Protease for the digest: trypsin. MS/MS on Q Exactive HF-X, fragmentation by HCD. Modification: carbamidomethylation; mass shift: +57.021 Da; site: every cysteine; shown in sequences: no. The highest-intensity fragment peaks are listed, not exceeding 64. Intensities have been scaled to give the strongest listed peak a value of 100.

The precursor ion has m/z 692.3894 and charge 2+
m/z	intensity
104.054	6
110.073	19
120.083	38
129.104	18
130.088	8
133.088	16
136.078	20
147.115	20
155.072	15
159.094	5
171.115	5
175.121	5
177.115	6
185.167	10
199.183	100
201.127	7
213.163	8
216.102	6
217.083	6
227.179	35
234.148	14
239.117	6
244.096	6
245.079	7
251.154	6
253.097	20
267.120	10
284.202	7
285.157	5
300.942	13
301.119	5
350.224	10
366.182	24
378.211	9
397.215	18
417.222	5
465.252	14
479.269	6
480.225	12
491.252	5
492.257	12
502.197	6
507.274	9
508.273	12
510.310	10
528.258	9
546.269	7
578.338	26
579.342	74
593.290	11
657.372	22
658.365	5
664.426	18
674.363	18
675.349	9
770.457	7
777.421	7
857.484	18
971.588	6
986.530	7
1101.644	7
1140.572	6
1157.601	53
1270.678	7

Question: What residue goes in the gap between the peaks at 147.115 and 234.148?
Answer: The gap amounts to 87.033; the matching residue is serine (S) at residue mass 87.032.

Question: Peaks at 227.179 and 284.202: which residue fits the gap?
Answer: The step is 57.023; glycine (G) has residue mass 57.021 and matches it.

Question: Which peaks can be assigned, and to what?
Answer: 199.183 is a2 | 1157.601 is y10 | 120.083 is imm F | 227.179 is b2 | 657.372 is y5 | 136.078 is imm Y | 147.115 is y1 | 129.104 is y1-18 | 397.215 is y3 | 857.484 is y7 | 234.148 is y2 | 130.088 is y1-17 | 201.127 is int SI | 770.457 is y6 | 284.202 is b3 | 986.530 is y8 | 1270.678 is y11 | 244.096 is int NE | 216.102 is int NE-28 | 217.083 is int ES | 1140.572 is y10-17 | 301.119 is int GNE | 171.115 is int LG

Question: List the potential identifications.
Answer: ILGNESIFLYSK - 0.99

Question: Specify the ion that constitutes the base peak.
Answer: Identity of m/z 199.183: a2 - the first 2 residues (IL), charge 1+, minus CO.

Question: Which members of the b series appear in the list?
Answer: b2 and b3.